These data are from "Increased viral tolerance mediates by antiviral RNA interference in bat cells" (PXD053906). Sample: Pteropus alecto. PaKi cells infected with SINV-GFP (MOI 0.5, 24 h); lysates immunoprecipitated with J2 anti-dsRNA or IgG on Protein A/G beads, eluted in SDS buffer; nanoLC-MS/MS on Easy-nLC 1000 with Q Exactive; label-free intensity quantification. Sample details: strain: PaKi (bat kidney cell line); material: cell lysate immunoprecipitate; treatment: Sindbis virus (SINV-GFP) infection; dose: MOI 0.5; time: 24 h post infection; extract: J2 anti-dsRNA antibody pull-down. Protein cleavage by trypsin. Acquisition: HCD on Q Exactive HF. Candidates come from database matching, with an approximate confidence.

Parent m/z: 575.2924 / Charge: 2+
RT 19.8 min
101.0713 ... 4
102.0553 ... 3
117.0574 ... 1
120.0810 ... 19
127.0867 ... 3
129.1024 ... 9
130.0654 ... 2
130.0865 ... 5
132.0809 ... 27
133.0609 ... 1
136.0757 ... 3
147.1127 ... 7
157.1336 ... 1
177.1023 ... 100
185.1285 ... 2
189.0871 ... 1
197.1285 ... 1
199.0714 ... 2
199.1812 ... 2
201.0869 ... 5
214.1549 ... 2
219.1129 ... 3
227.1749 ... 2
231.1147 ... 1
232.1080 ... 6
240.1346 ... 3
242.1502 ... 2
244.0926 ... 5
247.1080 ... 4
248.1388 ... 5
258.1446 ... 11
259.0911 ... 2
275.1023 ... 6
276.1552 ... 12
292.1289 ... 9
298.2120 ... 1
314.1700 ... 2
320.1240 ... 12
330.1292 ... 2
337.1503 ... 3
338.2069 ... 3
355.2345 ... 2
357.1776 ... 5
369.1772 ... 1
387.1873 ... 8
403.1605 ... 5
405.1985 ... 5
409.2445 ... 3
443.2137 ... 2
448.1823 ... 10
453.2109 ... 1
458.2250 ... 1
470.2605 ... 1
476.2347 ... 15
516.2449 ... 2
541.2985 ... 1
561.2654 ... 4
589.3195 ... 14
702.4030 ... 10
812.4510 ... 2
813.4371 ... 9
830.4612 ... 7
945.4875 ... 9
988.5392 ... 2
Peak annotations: 147.11 -> y1+ +K; 276.16 -> y2+ +E; 405.20 -> y3+ +E; 476.23 -> y4+ +A; 589.32 -> y5+ +L; 702.40 -> y6+ +L; 830.46 -> y7+ +Q; 945.49 -> y8+ +D; 320.12 -> b2+ +[+57.0215]-FD; 448.18 -> b3+ +Q; 561.27 -> b4+ +L; 129.10 -> y1-H2O+; 130.09 -> y1-NH3+; 258.14 -> y2-H2O+; 387.19 -> y3-H2O+; 458.23 -> y4-H2O+; 812.45 -> y7-H2O+; 813.44 -> y7-NH3+; 177.10 -> a1+; 292.13 -> a2+; 157.13 -> internal LA-CO; 185.13 -> internal LA; 199.18 -> internal LL-CO; 201.09 -> internal AE; 214.15 -> internal QL-CO; 227.17 -> internal LL; 242.15 -> internal QL; 244.09 -> internal DQ; 259.09 -> internal EE; 298.21 -> internal LLA; 314.17 -> internal LAE; 330.13 -> internal AEE; 355.23 -> internal QLL; 357.18 -> internal DQL; 443.21 -> internal LAEE; 470.26 -> internal DQLL; 101.07 -> Q immonium; 102.06 -> E immonium; 120.08 -> F immonium
Call: [+57.0215]-FDQLLAEEK (85%)
Formula: C51H80N12O18
Theoretical neutral mass: 1148.5714 Da
Error: -1.0 ppm
Intensity explained: 78%
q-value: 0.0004
Order taken from the database: none